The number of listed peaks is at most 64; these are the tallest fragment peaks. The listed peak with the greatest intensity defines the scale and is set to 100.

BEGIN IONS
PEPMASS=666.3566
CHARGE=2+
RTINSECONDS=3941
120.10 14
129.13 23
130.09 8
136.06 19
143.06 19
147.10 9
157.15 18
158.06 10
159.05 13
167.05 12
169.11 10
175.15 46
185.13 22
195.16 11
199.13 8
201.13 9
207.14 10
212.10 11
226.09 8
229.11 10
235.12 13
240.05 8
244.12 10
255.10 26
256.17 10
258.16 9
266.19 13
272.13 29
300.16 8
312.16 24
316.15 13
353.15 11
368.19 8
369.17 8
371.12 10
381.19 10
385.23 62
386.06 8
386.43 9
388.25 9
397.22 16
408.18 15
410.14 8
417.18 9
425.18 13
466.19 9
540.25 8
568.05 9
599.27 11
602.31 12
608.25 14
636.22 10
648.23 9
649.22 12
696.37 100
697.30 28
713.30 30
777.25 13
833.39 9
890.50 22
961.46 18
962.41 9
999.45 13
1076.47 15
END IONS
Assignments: b2 = 143.06, y1-H2O = 157.15, y1 = 175.15, y2-NH3 = 255.10, b3 = 256.17, y2 = 272.13, b4-H2O = 353.15, y3-NH3 = 368.19, b4 = 371.12, y3 = 385.23, y3 M+1 = 386.06, y7²⁺ or b9²⁺ = 417.18, y5 = 599.27, b7 = 636.22, y6 = 696.37, y6 M+1 = 697.30, y7 = 833.39, y8 = 890.50, y9 = 961.46, y9 M+1 = 962.41, y10 = 1076.47
Rank 1: AALDAGHPVDLPR, very strong, 99%
Intensity explained: 48%
Source protein: L-threonine dehydratase biosynthetic IlvA (ilvA, P04968)
Protein positions: 222-234
Species: Escherichia coli
Measured neutral mass: 1330.699 Da
Residues whose order the peaks leave open: V9-D10

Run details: The material is from Escherichia coli. Conditions of this sample: material: cells. Protease used: trypsin. The mass spectrometer was Orbitrap Fusion Lumos. Fragment tolerance: 0.5 m/z.